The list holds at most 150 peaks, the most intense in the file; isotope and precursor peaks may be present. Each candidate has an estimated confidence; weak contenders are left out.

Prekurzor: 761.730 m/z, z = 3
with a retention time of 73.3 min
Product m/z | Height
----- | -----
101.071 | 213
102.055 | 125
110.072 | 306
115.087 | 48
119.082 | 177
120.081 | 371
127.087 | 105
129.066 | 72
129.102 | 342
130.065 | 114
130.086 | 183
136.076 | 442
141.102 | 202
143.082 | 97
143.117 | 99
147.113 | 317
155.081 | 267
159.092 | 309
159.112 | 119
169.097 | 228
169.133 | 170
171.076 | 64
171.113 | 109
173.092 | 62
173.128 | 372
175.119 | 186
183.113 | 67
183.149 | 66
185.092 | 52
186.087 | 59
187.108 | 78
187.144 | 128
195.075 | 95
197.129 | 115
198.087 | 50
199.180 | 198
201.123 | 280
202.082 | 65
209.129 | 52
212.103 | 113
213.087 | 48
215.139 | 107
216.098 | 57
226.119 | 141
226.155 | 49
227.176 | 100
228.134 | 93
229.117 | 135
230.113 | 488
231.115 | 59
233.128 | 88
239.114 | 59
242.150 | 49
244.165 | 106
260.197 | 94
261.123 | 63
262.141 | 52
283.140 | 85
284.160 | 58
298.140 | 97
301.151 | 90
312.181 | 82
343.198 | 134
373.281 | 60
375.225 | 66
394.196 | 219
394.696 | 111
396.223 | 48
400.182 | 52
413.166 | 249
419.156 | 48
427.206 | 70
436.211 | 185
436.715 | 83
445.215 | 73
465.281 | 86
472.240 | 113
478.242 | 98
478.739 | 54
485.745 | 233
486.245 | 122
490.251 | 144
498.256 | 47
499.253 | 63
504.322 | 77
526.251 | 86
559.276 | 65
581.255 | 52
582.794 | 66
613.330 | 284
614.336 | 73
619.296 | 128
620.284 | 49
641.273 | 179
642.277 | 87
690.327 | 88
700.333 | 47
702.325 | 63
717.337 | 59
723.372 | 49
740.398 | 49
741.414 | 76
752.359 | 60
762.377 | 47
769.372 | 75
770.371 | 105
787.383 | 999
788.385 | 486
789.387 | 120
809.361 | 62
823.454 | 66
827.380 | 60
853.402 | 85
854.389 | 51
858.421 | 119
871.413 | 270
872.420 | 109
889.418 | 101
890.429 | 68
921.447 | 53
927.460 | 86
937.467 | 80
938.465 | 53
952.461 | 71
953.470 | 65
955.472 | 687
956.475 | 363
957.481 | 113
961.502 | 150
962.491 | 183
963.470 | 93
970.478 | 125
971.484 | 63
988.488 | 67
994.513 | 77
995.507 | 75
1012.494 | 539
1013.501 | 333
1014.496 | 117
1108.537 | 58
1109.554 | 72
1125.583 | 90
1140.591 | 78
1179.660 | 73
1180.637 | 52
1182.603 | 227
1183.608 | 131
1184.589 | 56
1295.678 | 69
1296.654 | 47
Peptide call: TQLESGTATVLGLGPAPAEDLDK
Confidence: 99%
Formula: C98H163N25O37
Monoisotopic mass: 2282.1642 Da
Matched intensity: 50%
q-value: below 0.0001
From protein: peptidyl-tRNA hydrolase (Dmel\CG17327, Q9VG06)
Taxon: Drosophila melanogaster
Order not shown by the fragments: T1-Q2, G6-T7, A8-T9
Ions assigned: 787.383 y7, 955.472 y9, 1012.494 y10, 230.113 b2, 788.385 y7 13C, 956.475 y9 13C, 129.102 y1-H2O, 1013.501 y10 13C, 147.113 y1, 871.413 b9-H2O, 413.166 internal-PAED, 1182.603 y12, 394.196 y7^2, 101.071 imm(Q), 962.491 y20-NH3^2, 130.086 y1-NH3, 641.273 internal-PAEDLD, 490.251 y4, 226.119 internal-GPA, 343.198 b3, 1183.608 y12 13C, 619.296 y5, 102.055 imm(E), 970.478 b10-H2O, 789.387 y7 13C2, 858.421 y8, 1014.496 y10 13C2, 957.481 y9 13C2, 212.103 b2-H2O, 472.240 b4, 394.696 y7^2 13C, 872.420 b9-H2O 13C, 770.371 b8-H2O, 889.418 b9, 478.242 y9^2, 298.140 internal-PAE, 228.134 internal-GLG, 1125.583 y11, 690.327 y6, 642.277 internal-PAEDLD 13C, 526.251 internal-PAEDL, 937.467 y9-H2O, 1140.591 b12-H2O, 769.372 y7-H2O, 1295.678 y13, 890.429 b9 13C, 988.488 b10, 375.225 y3, 582.794 y12-H2O^2, 559.276 b5, 971.484 b10-H2O 13C, 231.115 b2 13C, 717.337 b7, 938.465 y9-H2O 13C, 262.141 y2, 581.255 internal-PAPAED, 213.087 b2-NH3

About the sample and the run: Derived from Drosophila melanogaster. Peptides were generated by digestion with trypsin. The peptide ions were fragmented by HCD; the mass spectrometer was Q Exactive.